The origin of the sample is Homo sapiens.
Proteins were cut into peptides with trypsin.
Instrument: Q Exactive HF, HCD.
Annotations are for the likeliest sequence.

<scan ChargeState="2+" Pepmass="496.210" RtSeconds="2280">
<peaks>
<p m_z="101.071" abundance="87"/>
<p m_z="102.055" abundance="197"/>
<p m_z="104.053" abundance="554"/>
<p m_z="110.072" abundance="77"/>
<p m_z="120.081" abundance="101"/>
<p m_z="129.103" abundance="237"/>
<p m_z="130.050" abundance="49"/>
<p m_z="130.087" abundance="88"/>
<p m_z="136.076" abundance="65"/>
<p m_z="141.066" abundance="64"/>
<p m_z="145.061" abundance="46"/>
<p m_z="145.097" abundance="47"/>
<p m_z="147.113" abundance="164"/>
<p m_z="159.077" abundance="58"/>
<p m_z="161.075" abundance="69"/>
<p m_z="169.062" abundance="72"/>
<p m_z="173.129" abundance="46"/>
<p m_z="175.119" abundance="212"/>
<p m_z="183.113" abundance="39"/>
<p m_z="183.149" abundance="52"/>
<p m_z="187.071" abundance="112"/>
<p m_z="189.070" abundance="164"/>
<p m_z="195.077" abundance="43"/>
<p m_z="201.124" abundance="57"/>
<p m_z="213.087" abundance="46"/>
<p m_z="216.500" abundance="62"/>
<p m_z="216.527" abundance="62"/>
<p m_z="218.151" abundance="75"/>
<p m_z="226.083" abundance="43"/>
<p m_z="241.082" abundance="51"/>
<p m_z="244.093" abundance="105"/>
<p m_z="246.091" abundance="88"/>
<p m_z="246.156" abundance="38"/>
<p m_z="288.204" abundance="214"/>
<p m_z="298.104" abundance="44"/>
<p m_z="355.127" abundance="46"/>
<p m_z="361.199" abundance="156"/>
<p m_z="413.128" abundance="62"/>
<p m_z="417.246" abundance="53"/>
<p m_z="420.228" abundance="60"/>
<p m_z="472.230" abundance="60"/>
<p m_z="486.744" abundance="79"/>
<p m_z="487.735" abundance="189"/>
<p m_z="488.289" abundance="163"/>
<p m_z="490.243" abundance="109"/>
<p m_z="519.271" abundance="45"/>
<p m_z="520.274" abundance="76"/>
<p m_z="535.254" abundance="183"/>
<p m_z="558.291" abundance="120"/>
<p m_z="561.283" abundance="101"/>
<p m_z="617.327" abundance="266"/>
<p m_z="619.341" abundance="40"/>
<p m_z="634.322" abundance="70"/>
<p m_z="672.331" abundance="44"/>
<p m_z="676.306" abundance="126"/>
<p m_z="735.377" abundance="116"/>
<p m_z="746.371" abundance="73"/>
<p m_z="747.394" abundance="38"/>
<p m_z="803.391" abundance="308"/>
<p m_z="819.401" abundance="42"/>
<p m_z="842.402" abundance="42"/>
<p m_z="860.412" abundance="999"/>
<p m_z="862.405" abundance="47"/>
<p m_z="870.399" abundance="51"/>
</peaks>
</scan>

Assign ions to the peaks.
ion	m/z
y1 +R	175.119
y2 +W	361.199
y3 +E	490.243
y4 +A	561.283
y5 +D	676.306
b2 +EG	187.071
y3-H2O	472.230
b2-H2O	169.062
b3-H2O	298.104
b4-H2O	413.128
a1	102.055
a2	159.077

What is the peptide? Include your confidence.
EGEDAEWR
How sure: firm, 99%
Other contenders: n/a
Further peaks fit a co-eluting peptide: QETVDC[+57.0215]LK/2 at m/z 496.74, with y1 147.113, y3 420.228, y4 535.254, y5 634.322, y6 735.377